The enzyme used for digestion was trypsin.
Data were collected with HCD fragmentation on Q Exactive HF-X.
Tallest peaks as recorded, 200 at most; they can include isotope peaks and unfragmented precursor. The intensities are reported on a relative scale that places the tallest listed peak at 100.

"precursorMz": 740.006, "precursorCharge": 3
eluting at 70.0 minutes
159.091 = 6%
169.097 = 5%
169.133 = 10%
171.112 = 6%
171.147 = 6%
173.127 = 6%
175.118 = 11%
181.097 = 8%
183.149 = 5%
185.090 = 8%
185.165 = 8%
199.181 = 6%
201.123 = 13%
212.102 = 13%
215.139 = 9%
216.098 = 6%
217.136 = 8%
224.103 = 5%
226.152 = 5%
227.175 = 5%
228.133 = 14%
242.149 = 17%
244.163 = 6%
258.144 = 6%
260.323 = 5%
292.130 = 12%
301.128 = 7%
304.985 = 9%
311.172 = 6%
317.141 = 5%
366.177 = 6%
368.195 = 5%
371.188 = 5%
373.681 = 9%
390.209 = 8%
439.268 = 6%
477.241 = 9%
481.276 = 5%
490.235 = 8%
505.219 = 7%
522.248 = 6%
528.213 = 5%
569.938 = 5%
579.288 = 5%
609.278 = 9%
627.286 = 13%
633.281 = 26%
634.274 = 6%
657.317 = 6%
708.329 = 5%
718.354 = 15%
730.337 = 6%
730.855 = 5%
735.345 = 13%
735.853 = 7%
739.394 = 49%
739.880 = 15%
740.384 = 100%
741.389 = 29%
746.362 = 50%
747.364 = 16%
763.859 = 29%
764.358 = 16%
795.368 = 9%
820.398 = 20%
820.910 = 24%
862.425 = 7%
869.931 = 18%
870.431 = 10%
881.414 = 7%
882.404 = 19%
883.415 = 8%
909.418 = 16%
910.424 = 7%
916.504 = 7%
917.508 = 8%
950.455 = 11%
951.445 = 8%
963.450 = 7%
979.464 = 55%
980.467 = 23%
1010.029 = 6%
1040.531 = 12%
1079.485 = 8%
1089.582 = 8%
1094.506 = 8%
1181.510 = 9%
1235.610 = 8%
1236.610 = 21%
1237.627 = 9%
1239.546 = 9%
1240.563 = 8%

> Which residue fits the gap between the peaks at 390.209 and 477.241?
Observed difference: 87.032. Matching residue: serine (S). Residue mass: 87.032.

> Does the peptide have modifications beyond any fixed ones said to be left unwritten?
No, there is none to report.

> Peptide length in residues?
The peptide has 19 residues.

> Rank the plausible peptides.
HYGFQLYQSDPSGNFSGWK
How sure: almost certain, 99%

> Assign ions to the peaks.
390.209 y(3) +GWK | 477.241 y(4) +S | 795.368 y(7) +GNF | 882.404 y(8) +S | 979.464 y(9) +P | 490.235 y(9)++ | 1094.506 y(10) +D | 1181.510 y(11) +S | 301.128 b(2) +HY | 505.219 b(4) +GF | 633.281 b(5) +Q | 317.141 b(5)++ | 746.362 b(6) +L | 373.681 b(6)++ | 909.418 b(7) +Y | 1239.546 b(10) +QSD | 950.455 y(17)-H2O++ | 292.130 int(FSG) | 159.091 W immonium | 747.364 b(6) isotope | 883.415 y(8) isotope | 910.424 b(7) isotope | 980.467 y(9) isotope

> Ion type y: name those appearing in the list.
y3, y4, y7, y8, y9, y10 and y11.